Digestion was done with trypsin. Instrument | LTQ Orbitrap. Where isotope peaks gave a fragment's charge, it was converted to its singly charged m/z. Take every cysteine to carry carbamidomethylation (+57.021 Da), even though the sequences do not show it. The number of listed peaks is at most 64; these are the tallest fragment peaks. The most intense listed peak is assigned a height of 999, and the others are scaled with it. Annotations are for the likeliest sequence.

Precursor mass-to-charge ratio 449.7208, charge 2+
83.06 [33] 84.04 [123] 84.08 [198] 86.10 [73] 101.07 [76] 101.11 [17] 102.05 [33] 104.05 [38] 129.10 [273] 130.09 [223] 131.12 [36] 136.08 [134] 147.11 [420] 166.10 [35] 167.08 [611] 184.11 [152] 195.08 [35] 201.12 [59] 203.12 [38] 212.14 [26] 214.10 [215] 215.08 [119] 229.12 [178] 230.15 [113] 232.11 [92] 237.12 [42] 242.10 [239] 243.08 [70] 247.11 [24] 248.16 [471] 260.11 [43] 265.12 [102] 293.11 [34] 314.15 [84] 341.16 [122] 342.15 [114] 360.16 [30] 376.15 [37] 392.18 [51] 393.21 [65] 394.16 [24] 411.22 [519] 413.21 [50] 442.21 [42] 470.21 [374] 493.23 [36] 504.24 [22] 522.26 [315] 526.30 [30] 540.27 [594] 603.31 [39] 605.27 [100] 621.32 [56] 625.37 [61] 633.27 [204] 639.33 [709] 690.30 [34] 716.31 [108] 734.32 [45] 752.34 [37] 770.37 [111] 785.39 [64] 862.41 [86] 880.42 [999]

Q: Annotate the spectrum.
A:
y1 147.11
y2 248.16
y3 411.22
y4 540.27
y5 639.33
y6 770.37
b2 260.11
b6 752.34
y1-H2O 129.10
y1-NH3 130.09
y2-H2O 230.15
y3-H2O 393.21
y4-H2O 522.26
y5-H2O 621.32
b2-H2O 242.10
b2-NH3 243.08
b3-H2O 341.16
b3-NH3 342.15
b4-H2O 470.21
b5-H2O 633.27
b6-H2O 734.32
a1 101.07
a2 232.11
int. VE-CO 201.12
int. VE 229.12
int. YT-CO 237.12
int. YT-H2O 247.11
int. YT 265.12
int. EY 293.11
int. MVE 360.16
int. EYT-H2O 376.15
int. VEY 392.18
int. EYT 394.16
int. VEYT 493.23
imm. E-H2O 84.04
imm. K-NH3 84.08
imm. K 101.11
imm. E 102.05
imm. M 104.05
imm. Y 136.08

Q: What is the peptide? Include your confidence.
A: QMVEYTK
How sure: 99%